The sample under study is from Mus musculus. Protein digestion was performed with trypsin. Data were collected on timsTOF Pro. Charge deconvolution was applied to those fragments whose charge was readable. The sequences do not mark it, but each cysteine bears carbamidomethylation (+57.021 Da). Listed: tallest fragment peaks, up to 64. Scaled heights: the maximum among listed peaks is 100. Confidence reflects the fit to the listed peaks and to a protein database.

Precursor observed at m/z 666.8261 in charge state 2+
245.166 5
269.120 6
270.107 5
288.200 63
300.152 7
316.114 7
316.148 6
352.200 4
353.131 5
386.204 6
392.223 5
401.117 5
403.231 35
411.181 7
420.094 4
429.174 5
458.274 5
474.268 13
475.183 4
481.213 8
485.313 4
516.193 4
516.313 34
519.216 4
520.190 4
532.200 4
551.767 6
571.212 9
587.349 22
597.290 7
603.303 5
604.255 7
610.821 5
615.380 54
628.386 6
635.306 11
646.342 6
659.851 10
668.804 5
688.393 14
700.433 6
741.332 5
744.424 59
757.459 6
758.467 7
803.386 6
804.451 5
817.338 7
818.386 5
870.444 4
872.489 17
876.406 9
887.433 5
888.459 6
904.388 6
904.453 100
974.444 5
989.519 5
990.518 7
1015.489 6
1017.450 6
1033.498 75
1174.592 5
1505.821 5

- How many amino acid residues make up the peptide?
  Length: 11 residues.

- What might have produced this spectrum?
  EGIECEVIN[Deamidated]LR, 99%

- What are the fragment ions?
  y2 288.20; b3 300.15; y3-NH3 386.20; y3 403.23; b4-H2O 411.18; y4 516.31; b5-H2O 571.21; y5 615.38; y6 744.42; b7 817.34; y7-NH3 887.43; y7 904.45; y8-H2O 1015.49; y8 1033.50

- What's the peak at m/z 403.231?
  The identity of the m/z 403.231 peak is y3: the last 3 residues (NLR), charge 1+.

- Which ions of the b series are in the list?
  b3 and b7.

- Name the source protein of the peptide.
  Pyruvate dehydrogenase E1 component subunit beta, mitochondrial (Pdhb, Q9D051), residues 259 to 269.